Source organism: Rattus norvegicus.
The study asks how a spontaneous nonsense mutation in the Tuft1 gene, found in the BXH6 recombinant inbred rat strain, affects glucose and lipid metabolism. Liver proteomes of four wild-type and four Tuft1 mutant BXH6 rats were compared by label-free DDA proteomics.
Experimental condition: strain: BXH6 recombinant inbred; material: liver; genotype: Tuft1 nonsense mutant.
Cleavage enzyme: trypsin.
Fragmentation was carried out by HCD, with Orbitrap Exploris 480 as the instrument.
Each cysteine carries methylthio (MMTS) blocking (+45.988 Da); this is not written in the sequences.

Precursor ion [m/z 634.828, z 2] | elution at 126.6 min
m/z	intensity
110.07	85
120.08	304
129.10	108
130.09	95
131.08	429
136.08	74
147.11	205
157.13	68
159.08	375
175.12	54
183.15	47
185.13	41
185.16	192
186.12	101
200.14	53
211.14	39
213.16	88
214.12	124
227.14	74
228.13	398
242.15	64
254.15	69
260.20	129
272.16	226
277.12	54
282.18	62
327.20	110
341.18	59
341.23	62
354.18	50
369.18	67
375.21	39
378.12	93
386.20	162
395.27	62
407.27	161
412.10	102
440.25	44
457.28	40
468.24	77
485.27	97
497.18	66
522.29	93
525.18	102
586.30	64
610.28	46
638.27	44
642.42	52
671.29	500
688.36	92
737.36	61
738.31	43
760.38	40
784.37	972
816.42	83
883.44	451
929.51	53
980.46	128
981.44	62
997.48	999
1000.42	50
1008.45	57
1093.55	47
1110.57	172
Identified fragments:
997.48  y8
784.37  y6
671.29  y5
883.44  y7
131.08  a2
228.13  int(IN)
159.08  b2
120.08  imm F
272.16  b3
147.11  y1
185.16  int(VL-CO)
1110.57  y9
386.20  b4
407.27  y3
260.20  y2
980.46  y8-NH3
214.12  int(NV)
327.20  int(INV)
129.10  y1-H2O
525.18  int(LCDF)
412.10  int(CDF)
186.12  int(NV-CO)
485.27  b5
130.09  y1-NH3
378.12  int(LCD)
522.29  y4
213.16  int(VL)
468.24  b5-NH3
254.15  b3-H2O
157.13  int(AI-CO)
369.18  b4-NH3
200.14  int(IN-CO)
1093.55  y9-NH3
185.13  int(AI)
457.28  a5
Best match: SAINVLCDFLK
Estimated confidence: almost certain
Also possible: none close
Modified residues: only the fixed ones
Monoisotopic mass: 1267.6305 Da
Bonds covered: 9 of 10
Source protein: 2'-5'-oligoadenylate synthase 1A (Oas1a, Q05961)
Location: 33-43
Protein's organism: Rattus norvegicus
Measured neutral mass: 1267.641 Da